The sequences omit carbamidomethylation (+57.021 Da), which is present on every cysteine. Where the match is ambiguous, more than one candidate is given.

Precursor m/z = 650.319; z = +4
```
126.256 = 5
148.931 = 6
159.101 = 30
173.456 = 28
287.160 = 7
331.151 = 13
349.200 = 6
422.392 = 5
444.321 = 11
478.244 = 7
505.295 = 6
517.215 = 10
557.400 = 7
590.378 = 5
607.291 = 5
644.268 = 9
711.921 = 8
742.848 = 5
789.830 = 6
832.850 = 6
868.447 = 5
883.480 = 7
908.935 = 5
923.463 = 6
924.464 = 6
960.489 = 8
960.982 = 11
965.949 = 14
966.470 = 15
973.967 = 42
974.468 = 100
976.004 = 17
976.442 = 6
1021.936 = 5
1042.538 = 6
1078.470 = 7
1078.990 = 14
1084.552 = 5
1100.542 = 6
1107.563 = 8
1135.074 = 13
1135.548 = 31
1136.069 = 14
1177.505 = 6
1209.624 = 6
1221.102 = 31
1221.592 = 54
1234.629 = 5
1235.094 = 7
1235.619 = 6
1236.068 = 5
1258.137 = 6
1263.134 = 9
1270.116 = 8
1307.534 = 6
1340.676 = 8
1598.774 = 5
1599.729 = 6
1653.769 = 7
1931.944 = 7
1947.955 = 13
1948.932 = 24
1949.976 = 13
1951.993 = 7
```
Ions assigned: 159.101 z1 | 331.151 z3 | 517.215 z5 | 832.850 z15^2+ | 1021.936 z19^2+ | 1078.470 z20^2+ | 444.321 c4 | 557.400 c5 | 711.921 c13^2+ | 1135.074 c21^2+ | 1221.102 c23^2+
Call: TVILLLAHGSRDEVNETCGEGDGR
Match confidence: 90%
Mods: only the fixed ones | Molecular formula: C106H176N34O40S | Cleavages seen: 7 of 23 | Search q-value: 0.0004

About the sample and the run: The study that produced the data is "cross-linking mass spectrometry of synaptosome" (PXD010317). The sample was obtained from Mus musculus. Recorded for this sample: run type: fraction series; strain: C57BL/6; material: cerebellum; extract: synaptosome fraction; treatment: DSSO cross-linking; fraction: SCX fraction 17. The digestion used trypsin. Tandem mass spectra were obtained on LTQ Orbitrap Elite by means of ETD fragmentation.